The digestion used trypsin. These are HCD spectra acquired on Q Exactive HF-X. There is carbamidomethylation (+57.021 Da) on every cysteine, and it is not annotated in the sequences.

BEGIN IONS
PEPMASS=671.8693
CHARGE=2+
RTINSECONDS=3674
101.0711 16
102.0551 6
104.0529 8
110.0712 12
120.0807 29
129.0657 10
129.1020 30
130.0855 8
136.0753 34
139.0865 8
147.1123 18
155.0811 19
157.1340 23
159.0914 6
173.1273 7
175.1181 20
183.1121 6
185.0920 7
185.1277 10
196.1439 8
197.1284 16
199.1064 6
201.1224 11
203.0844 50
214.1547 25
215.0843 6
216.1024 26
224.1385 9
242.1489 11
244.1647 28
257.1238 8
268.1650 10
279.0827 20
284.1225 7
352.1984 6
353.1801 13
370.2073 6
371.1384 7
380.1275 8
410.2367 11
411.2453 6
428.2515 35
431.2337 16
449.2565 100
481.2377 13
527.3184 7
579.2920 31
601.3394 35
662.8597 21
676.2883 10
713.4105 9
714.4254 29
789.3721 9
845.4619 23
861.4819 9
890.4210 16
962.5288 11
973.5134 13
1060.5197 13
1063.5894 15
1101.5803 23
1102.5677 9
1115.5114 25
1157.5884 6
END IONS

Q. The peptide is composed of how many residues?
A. It contains 13 residues.

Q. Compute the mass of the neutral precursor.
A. By the relation M = (m/z − 1.00728) × 2, M is 1341.724 Da.

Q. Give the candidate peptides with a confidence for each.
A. QIQQMLGLGAGAR
Certainty: 99%

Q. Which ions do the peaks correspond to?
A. 101.07: a1, 104.05: Imm-M, 175.12: y1, 214.15: a2, 224.14: b2-H2O, 242.15: b2, 257.12: internal GAGA, 352.20: b3-H2O, 353.18: b3-NH3, 370.21: b3, 431.23: y5, 481.24: b4-NH3, 601.34: y7, 662.86: parent-H2O++, 714.43: y8, 845.46: y9, 973.51: y10, 1101.58: y11

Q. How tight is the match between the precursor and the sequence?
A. Compared with the calculated m/z (671.8666), the error amounts to +4.0 ppm.